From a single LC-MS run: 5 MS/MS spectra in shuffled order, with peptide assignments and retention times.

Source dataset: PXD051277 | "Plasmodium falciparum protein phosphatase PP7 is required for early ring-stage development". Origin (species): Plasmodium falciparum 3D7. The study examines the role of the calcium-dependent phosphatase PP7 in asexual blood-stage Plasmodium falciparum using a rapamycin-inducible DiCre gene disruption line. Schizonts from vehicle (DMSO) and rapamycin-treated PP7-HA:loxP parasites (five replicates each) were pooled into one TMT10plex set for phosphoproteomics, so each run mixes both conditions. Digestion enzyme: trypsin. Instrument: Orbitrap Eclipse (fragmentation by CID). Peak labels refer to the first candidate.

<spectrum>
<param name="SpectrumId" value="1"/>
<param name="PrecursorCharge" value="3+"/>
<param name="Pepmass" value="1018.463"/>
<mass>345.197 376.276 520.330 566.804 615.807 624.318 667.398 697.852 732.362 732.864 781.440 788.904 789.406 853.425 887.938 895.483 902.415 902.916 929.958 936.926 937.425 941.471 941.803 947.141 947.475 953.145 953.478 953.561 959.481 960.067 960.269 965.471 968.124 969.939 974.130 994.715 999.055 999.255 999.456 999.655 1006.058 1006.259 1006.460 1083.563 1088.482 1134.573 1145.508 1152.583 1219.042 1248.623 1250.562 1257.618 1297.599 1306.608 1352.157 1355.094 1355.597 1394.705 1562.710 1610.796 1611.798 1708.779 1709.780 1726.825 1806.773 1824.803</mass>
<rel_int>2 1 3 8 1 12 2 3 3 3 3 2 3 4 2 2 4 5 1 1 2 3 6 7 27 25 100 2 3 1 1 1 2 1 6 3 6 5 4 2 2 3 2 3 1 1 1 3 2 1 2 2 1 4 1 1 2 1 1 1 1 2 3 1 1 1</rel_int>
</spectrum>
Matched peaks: y1 = 376.276; y3 = 520.330; y4 = 667.398; y5 = 781.440; y6 = 895.483; y8 = 1083.563; y9 = 1250.562; y19++ = 1355.094; b1 = 345.197; b6++ = 566.804; b7++ = 624.318; b8 = 1394.705; b8++ = 697.852; b11++ = 902.415; y9-H3PO4 = 1152.583; y13-H3PO4 = 1708.779; b7-NH3++ = 615.807; b9-H3PO4++ = 732.362; b10-H3PO4++ = 788.904; b11-H3PO4++ = 853.425; b12-H3PO4++ = 936.926; b9-H3PO4++ 13C = 732.864; b10-H3PO4++ 13C = 789.406; b11++ 13C = 902.916; b12-H3PO4++ 13C = 937.425; y19++ 13C = 1355.597; y13-H3PO4 13C = 1709.780
Possible identities:
1. [+229.1629]-DSNK[+229.1629]NDDFS[+79.9663]LES[+79.9663]TSNNFGSK[+229.1629] (0.95)
Eluted at 93.4 min

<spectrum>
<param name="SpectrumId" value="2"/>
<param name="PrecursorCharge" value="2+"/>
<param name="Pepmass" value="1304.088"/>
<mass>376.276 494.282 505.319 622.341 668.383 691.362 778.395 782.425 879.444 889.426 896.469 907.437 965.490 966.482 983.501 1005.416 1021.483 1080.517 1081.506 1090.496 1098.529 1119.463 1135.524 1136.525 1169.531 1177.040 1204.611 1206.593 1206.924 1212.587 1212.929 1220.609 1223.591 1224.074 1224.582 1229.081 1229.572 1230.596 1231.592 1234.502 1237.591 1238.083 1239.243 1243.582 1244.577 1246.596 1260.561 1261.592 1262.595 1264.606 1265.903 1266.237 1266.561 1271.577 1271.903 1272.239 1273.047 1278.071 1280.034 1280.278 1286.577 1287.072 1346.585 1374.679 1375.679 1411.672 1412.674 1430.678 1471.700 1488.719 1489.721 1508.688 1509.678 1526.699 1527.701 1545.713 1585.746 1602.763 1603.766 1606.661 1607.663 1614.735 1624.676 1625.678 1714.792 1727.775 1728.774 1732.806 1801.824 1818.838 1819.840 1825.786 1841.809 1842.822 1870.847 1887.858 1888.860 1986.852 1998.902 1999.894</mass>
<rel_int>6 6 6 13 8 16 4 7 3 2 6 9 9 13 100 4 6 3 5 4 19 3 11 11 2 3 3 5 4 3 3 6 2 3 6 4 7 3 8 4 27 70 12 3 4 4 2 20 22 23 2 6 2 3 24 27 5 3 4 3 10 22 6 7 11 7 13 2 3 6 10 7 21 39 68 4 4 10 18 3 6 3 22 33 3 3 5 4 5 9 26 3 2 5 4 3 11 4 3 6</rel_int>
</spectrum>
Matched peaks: y1 = 376.276; y2 = 505.319; y3 = 668.383; y4 = 782.425; y5 = 896.469; y6 = 983.501; y7 = 1098.529; y8 = 1261.592; y9 = 1374.679; y10 = 1488.719; y11 = 1602.763; y13 = 1818.838; b2 = 494.282; b3 = 622.341; b6 = 1005.416; b7 = 1119.463; b9 = 1346.585; b11 = 1624.676; y5-NH3 = 879.444; y6-H2O = 965.490; y6-NH3 = 966.482; y7-H2O = 1080.517; y7-NH3 = 1081.506; y8-H2O = 1243.582; y10-NH3 = 1471.700; y11-NH3 = 1585.746; y12-NH3 = 1714.792; y13-NH3 = 1801.824; y14-H3PO4 = 1887.858; b4-H3PO4 = 691.362; b5-H3PO4 = 778.395; b6-H3PO4 = 907.437; b7-H3PO4 = 1021.483; b8-H3PO4 = 1135.524; b10-H3PO4 = 1411.672; b11-H3PO4 = 1526.699; b11-H2O = 1606.661; b11-NH3 = 1607.663; b13-H3PO4 = 1727.775; b14-H3PO4 = 1841.809; b8-H3PO4 13C = 1136.525; y8-H2O 13C = 1244.577; y8 13C = 1262.595; y9 13C = 1375.679; y10 13C = 1489.721; b11-H3PO4 13C = 1527.701; y11 13C = 1603.766; b11 13C = 1625.678; b13-H3PO4 13C = 1728.774
Possible identities:
1. [+229.1629]-TYQS[+79.9663]SENNIYDSNNYEK[+229.1629] (0.95)
Eluted at 75.2 min

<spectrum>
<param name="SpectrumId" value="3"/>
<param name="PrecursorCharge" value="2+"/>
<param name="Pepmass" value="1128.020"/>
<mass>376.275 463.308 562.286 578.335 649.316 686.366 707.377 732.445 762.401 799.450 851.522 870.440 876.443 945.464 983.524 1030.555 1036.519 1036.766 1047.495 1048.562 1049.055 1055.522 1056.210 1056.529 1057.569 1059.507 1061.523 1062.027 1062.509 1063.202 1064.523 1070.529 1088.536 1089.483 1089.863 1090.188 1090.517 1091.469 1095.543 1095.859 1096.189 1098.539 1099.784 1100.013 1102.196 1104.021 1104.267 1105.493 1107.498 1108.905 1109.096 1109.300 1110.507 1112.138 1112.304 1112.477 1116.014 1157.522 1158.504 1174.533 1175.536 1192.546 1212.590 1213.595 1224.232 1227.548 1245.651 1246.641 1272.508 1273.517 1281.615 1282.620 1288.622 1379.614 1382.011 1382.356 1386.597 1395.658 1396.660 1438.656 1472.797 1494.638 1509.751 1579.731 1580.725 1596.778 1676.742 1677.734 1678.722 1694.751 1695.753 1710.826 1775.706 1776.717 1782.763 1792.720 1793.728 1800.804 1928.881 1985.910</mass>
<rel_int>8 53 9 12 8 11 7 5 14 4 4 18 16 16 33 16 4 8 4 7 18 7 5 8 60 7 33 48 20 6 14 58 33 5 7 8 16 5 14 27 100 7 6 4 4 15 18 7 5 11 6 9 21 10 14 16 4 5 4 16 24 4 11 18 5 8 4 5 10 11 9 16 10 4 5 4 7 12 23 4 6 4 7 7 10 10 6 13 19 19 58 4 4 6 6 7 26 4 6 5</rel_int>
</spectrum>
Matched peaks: y1 = 376.275; y2 = 463.308; y3 = 578.335; y4 = 707.377; y5 = 870.440; y6 = 983.524; y8 = 1212.590; b3 = 562.286; b4 = 649.316; b5 = 762.401; b6 = 876.443; b9 = 1272.508; b13 = 1792.720; y9-H3PO4 = 1281.615; y10-H3PO4 = 1395.658; b7-H3PO4 = 945.464; b8-H3PO4 = 1059.507; b9-H3PO4 = 1174.533; b12-H3PO4 = 1579.731; b13-H3PO4 = 1694.751; b13-NH3 = 1775.706; b9-H3PO4 13C = 1175.536; b9 13C = 1273.517; b12-H3PO4 13C = 1580.725; b13-NH3 13C = 1776.717
Possible identities:
1. [+229.1629]-SMNSLNS[+79.9663]NDIYEDSK[+229.1629] (0.99)
Eluted at 84.1 min

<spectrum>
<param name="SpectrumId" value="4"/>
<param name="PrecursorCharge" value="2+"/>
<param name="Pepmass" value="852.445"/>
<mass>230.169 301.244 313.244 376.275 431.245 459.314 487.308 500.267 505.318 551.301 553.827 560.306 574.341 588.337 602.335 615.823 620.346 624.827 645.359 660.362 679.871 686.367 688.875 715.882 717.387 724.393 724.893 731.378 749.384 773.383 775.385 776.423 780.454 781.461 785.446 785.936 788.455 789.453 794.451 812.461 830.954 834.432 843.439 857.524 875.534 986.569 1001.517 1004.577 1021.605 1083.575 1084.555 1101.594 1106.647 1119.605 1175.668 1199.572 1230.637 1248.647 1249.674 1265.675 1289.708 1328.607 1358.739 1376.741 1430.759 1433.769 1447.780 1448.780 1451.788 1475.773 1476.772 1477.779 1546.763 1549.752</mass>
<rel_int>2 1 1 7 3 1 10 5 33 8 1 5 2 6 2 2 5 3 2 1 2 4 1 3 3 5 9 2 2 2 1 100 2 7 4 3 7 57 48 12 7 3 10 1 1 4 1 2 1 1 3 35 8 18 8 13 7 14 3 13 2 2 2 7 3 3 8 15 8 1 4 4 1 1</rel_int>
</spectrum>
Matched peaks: y1 = 376.275; y2 = 505.318; y3 = 620.346; y4 = 749.384; y5 = 1106.647; y5++ = 553.827; b2 = 431.245; b6 = 1199.572; b7 = 1328.607; y2-H2O = 487.308; y3-H2O = 602.335; y4-H2O = 731.378; y6-H3PO4 = 1175.668; y6-H3PO4++ = 588.337; y7-H3PO4 = 1289.708; y7-H3PO4++ = 645.359; b3-H3PO4 = 500.267; b4-H3PO4 = 857.524; b5-H3PO4 = 986.569; b6-H3PO4 = 1101.594; b6-H3PO4++ = 551.301; b7-H3PO4 = 1230.637; b7-H3PO4++ = 615.823; parent-H2O++ = 843.439; whole tag = 230.169
Possible identities:
1. [+229.1629]-SNS[+79.9663]K[+229.1629]EDEK[+229.1629] (0.99)
Eluted at 29.2 min

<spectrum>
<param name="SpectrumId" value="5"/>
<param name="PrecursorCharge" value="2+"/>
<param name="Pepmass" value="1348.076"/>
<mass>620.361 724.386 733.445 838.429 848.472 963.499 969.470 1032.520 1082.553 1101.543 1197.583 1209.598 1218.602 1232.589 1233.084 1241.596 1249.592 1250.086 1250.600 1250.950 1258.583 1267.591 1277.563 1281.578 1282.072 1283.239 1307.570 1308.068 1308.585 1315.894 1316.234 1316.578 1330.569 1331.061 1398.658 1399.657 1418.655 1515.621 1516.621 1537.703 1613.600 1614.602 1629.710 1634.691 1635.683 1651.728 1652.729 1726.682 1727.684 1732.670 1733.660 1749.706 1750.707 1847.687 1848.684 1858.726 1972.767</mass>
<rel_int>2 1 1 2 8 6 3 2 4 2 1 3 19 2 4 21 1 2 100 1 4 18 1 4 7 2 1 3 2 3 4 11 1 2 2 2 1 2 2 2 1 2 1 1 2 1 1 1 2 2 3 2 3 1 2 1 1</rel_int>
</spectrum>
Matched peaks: y4 = 724.386; y5 = 838.429; y6 = 969.470; y7 = 1082.553; y8 = 1197.583; y10 = 1398.658; y13 = 1847.687; b3 = 620.361; b4 = 733.445; b5 = 848.472; b6 = 963.499; b11 = 1613.600; b12 = 1726.682; y12-H3PO4 = 1634.691; y13-H3PO4 = 1749.706; b7-H3PO4 = 1032.520; b11-H3PO4 = 1515.621; y10 13C = 1399.657; b11-H3PO4 13C = 1516.621; b11 13C = 1614.602; y12-H3PO4 13C = 1635.683; b12 13C = 1727.684; y13-H3PO4 13C = 1750.707; y13 13C = 1848.684
Possible identities:
1. [+229.1629]-LYNLDDS[+79.9663]S[+79.9663]SNDIMNSM[+15.9949]NK[+229.1629] (0.85)
2. [+229.1629]-LYNLDDS[+79.9663]SS[+79.9663]NDIMNSM[+15.9949]NK[+229.1629] (0.05)
These differ only in where the modification sits.
Eluted at 129.1 min